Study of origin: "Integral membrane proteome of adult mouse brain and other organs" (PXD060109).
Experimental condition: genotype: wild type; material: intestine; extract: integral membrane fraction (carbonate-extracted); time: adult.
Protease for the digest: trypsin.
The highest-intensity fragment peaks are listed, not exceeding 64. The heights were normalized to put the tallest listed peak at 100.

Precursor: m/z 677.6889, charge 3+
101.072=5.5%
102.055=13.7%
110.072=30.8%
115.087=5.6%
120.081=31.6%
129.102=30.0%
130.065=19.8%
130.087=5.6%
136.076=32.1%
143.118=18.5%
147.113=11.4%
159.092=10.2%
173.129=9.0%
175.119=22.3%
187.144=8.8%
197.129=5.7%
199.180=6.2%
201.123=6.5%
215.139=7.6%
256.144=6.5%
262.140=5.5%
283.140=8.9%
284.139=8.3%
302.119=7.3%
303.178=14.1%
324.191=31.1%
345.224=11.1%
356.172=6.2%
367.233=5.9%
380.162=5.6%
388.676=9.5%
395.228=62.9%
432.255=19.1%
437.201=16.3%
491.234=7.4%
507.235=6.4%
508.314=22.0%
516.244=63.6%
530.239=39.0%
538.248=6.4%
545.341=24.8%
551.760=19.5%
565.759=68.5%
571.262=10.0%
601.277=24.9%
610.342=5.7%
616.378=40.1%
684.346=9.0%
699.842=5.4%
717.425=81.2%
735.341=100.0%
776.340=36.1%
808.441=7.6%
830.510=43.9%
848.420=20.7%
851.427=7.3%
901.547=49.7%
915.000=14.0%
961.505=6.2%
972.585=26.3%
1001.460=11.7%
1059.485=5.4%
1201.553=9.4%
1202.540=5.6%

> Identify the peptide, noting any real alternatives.
PGQHAGGGGGPWAALTALSGLR
Chance of being right: 99%

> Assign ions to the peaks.
- y1, 175.119
- y3, 345.224
- y4, 432.255
- y5, 545.341
- y6, 616.378
- y7, 717.425
- y8, 830.510
- y9, 901.547
- y10, 972.585
- b3, 283.140
- b5, 491.234
- b10, 776.340
- b10²⁺, 388.676
- b11²⁺, 437.201
- b12, 1059.485
- b12²⁺, 530.239
- b13²⁺, 565.759
- b14, 1201.553
- b14²⁺, 601.277
- b10-NH3²⁺, 380.162
- internal-LS-CO, 173.129
- internal-LT-CO, 187.144
- internal-LT-H2O, 197.129
- internal-LS, 201.123
- internal-LT, 215.139
- internal-PW-CO, 256.144
- internal-PW, 284.139
- immonium Q, 101.072
- immonium H, 110.072
- immonium W, 159.092

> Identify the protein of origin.
RUS family member 1 (Rusf1, Q91W34), residues 51 to 72.

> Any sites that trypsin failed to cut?
The peptide contains none.

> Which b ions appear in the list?
b3, b5, b10, b11, b12, b13 and b14.

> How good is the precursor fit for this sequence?
The deviation from the calculated m/z of 677.6888 is +0.1 ppm.